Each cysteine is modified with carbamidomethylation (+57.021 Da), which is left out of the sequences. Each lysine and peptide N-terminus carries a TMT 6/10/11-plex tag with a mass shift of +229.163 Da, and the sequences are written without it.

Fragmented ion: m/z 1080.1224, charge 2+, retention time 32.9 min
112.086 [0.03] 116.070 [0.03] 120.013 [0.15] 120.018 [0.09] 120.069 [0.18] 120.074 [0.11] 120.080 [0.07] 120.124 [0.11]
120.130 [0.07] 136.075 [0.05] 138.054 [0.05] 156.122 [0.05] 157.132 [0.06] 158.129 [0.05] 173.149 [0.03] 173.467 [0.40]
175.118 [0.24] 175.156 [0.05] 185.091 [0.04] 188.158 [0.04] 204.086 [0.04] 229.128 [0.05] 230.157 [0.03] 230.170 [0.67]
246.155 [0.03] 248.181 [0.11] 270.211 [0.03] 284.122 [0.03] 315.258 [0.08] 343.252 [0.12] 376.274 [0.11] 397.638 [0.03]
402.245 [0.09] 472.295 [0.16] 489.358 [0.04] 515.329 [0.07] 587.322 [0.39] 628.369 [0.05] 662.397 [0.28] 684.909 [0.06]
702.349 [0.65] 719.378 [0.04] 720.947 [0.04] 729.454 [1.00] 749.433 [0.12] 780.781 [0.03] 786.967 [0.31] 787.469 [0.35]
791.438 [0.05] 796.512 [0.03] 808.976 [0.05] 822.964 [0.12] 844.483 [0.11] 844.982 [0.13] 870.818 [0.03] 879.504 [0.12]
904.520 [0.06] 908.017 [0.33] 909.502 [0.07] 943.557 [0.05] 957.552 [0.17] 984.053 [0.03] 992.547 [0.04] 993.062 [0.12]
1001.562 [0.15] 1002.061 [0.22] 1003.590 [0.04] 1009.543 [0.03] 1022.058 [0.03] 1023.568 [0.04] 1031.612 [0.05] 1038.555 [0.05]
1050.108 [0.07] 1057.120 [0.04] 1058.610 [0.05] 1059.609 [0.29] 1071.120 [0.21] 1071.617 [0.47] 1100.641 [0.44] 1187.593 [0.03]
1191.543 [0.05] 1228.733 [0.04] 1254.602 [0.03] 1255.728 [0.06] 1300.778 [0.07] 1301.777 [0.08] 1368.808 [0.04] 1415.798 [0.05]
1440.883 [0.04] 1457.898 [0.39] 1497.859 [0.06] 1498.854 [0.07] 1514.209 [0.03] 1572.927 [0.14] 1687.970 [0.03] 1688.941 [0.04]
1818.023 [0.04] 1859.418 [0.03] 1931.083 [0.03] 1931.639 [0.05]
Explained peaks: y11^2+ = 729.45, intact tag = 230.17, b4 = 702.35, precursor-NH3^2+ = 1071.62, y10 = 1100.64, b3 = 587.32, y11 = 1457.90, y12^2+ isotope = 787.47, b12^2+ = 908.02, y12^2+ = 786.97, b5 = 1059.61, y6 = 662.40, y1 = 175.12, precursor-H2O^2+ = 1071.12, b13^2+ = 957.55, b2 = 472.30, y12 = 1572.93, y13^2+ isotope = 844.98, b10^2+ = 822.96, b11^2+ = 879.50, b9^2+ = 749.43, b14^2+ = 993.06, b1 = 343.25, y13^2+ = 844.48, y4 = 402.25, a1 = 315.26, b9 isotope = 1498.85, Imm-F = 120.08, y5 = 515.33, y8 = 904.52, b9 = 1497.86, b7 = 1255.73, b8^2+ = 684.91, y2-NH3 = 229.13, y7 = 791.44, b7^2+ = 628.37, a5 = 1031.61, b8 = 1368.81, y11-NH3^2+ = 720.95, y9 = 1003.59, y11-NH3 = 1440.88, Imm-R-NH3 = 112.09, y2 = 246.16
Sequence: LEDDKPVLEFLGVAR, 99%
Modified residues: only the fixed ones
Precursor error: -4.7 ppm
Matched intensity: 70%
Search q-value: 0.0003
Protein: Cholesterol oxidase (CTHT_0027980, G0S7F7)
Residues whose order the peaks leave open: none

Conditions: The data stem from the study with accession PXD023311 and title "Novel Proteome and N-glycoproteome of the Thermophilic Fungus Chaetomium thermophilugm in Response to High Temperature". Sample origin: Thermochaetoides thermophila. Sample conditions: strain: CGMCC 3.17990; material: mycelium; medium: CCM medium; time: 3 days growth; temperature: 30, 50 and 55 °C mixed in one TMT set; fraction: 4. Proteolytic enzyme: trypsin. MS instrument: Q Exactive Plus | fragmentation: HCD.